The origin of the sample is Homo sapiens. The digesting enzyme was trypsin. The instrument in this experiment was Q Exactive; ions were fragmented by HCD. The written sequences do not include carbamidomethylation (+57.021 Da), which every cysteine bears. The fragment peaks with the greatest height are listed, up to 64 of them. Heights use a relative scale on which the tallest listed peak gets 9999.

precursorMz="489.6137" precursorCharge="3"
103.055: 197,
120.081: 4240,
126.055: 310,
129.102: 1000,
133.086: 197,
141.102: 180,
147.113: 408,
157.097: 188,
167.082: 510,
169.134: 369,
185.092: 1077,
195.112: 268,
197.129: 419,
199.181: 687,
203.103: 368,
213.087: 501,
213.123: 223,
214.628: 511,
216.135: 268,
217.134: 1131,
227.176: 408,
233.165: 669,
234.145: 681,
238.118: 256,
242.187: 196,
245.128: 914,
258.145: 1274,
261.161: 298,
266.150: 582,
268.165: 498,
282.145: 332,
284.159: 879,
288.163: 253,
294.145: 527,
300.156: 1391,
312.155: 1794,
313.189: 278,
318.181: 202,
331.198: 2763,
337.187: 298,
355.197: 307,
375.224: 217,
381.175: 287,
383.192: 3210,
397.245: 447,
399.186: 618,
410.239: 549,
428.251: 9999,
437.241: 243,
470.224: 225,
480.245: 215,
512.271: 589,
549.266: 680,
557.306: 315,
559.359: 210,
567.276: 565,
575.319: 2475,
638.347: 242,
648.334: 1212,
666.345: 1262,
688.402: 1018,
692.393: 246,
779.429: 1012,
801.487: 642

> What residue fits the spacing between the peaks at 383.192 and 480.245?
With a residue mass of 97.053, proline (P) matches the gap of 97.053.

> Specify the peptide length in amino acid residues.
14 residues in total.

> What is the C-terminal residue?
Lysine (K).

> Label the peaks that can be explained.
147.113 y1+; 234.145 y2+; 331.198 y3+; 428.251 y4+; 214.628 y4++; 575.319 y5+; 288.163 y5++; 688.402 y6+; 801.487 y7+; 213.087 b2+; 312.155 b3+; 383.192 b4+; 480.245 b5+; 567.276 b6+; 666.345 b7+; 779.429 b8+; 129.102 y1-H2O+; 216.135 y2-H2O+; 313.189 y3-H2O+; 157.097 y3-H2O++; 410.239 y4-H2O+; 557.306 y5-H2O+; 294.145 b3-H2O+; 549.266 b6-H2O+; 648.334 b7-H2O+; 185.092 a2+; 284.159 a3+; 355.197 a4+; 638.347 a7+; 169.134 int(PV-CO); 195.112 int(PP); 197.129 int(PV); 199.181 int(LL-CO); 217.134 int(FP-CO); 227.176 int(LL); 233.165 int(LF-CO); 245.128 int(FP); 261.161 int(LF); 268.165 int(PVA); 282.145 int(PPS); 397.245 int(PSVL); 120.081 Imm-F

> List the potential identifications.
DPVAPSVLLFPPSK 99%

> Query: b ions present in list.
b2, b3, b4, b5, b6, b7 and b8.

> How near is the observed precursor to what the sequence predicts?
The theoretical value, m/z 489.6133, yields a relative error of +0.8 ppm.

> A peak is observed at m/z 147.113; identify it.
That peak, m/z 147.113, is y1+: the last residue (K), charge 1+.

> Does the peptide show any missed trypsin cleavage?
No, none.